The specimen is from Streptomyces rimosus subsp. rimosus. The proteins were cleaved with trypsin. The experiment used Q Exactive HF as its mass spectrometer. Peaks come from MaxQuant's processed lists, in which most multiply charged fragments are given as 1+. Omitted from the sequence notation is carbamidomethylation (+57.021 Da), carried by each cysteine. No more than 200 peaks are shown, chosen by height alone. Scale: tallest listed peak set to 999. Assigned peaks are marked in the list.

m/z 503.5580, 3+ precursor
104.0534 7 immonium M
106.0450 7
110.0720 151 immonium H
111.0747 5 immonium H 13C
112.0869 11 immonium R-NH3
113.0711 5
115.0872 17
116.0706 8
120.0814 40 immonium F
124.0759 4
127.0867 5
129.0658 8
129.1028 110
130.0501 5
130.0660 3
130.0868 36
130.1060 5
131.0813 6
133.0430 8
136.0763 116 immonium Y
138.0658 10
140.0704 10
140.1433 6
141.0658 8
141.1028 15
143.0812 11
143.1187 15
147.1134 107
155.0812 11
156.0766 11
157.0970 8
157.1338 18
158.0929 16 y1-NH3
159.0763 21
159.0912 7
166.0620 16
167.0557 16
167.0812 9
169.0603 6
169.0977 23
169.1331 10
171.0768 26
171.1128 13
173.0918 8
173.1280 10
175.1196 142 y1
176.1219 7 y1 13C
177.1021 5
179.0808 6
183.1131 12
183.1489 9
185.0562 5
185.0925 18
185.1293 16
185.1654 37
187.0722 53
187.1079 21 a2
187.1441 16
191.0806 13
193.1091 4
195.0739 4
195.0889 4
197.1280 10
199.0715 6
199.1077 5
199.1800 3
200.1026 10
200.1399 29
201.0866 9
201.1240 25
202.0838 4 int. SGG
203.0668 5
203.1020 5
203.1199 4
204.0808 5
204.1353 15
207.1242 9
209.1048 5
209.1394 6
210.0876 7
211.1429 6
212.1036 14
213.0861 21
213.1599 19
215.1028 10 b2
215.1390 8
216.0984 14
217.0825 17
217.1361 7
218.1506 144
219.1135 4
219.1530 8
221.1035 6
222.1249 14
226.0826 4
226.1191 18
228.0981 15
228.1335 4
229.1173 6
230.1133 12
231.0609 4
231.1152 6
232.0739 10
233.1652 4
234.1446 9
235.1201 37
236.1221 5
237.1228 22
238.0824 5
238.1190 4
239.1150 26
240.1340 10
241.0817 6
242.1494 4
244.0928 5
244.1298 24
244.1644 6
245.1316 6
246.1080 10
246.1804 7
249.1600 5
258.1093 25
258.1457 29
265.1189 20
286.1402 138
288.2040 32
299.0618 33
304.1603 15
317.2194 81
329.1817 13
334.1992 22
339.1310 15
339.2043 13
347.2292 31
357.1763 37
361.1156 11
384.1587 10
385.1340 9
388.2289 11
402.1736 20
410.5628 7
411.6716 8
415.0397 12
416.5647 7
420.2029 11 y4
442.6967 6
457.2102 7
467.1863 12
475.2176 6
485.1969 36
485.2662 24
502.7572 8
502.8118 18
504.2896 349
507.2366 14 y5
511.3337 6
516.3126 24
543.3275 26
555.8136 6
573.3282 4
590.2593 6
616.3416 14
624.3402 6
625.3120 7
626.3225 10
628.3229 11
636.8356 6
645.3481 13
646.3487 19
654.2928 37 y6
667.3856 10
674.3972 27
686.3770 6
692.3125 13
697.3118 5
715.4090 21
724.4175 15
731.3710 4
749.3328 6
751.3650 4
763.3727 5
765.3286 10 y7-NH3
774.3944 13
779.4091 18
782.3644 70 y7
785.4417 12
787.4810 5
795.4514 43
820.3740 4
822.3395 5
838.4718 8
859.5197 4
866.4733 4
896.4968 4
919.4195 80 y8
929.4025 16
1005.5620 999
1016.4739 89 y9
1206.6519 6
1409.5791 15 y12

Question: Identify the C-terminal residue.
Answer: That is arginine (R).

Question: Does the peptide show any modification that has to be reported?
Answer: None.

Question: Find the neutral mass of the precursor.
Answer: Using (m/z − 1.00728) × 3, the mass is 1507.652 Da.

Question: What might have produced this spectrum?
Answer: VDDYPHQFSGGMR
Match probability: 99%

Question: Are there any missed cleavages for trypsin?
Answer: Zero missed sites.

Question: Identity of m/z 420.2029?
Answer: Identity of m/z 420.2029: y4 - the last 4 residues (GGMR), charge 1+.

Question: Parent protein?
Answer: Oligopeptide transport ATP-binding protein OppD (oppD3, A0ABY3YZB6), residues 166 to 178; the same sequence is also encoded elsewhere (other genes: 1).